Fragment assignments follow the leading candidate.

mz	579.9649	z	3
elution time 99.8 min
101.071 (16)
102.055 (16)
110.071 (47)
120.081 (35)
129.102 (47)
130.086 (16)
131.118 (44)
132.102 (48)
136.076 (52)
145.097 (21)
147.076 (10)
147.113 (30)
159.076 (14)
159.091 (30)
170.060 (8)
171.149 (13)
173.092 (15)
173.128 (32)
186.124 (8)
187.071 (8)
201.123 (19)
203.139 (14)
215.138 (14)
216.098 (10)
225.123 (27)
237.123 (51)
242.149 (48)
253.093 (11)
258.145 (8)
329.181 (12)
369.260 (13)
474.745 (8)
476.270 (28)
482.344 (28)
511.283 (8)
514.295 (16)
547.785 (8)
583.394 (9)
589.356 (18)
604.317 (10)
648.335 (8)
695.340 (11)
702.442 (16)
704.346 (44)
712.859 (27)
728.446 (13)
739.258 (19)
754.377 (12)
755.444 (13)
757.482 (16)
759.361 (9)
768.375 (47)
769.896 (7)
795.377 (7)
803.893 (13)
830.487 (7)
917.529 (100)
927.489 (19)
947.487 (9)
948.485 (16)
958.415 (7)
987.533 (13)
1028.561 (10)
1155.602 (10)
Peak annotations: 101.071 imm. Q, 110.071 imm. H, 132.102 y1, 203.139 y2, 369.260 b3, 482.344 b4, 583.394 b5, 695.340 b13-18^2+, 704.346 b13^2+, 755.444 b7, 768.375 b14^2+, 795.377 b15-17^2+, 803.893 b15^2+, 927.489 b9, 1155.602 b11
First choice: RIVITGDGDIDHDQAL
Estimated probability: 0.99
Mods: none | Formula: C73H120N22O27 | Intensity explained: 26% | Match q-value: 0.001 | Source protein: Band 4.1-like protein 2 (EPB41L2, O43491) | Cleavage: one end was not made by the enzyme | Order not shown by the fragments: R1-V3, G6-D7, G8-D9, I10-D11, H12-D13

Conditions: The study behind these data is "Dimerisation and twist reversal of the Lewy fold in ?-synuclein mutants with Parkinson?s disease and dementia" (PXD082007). Sample organism: Homo sapiens. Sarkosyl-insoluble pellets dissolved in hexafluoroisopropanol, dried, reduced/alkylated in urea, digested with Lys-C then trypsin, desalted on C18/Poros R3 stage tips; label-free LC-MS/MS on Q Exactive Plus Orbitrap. Conditions of this sample: material: brain; extract: sarkosyl-insoluble fraction; method: label-free LC-MS/MS, Q Exactive Plus. Proteins were subjected to digestion with trypsin. Method used for fragmentation: HCD.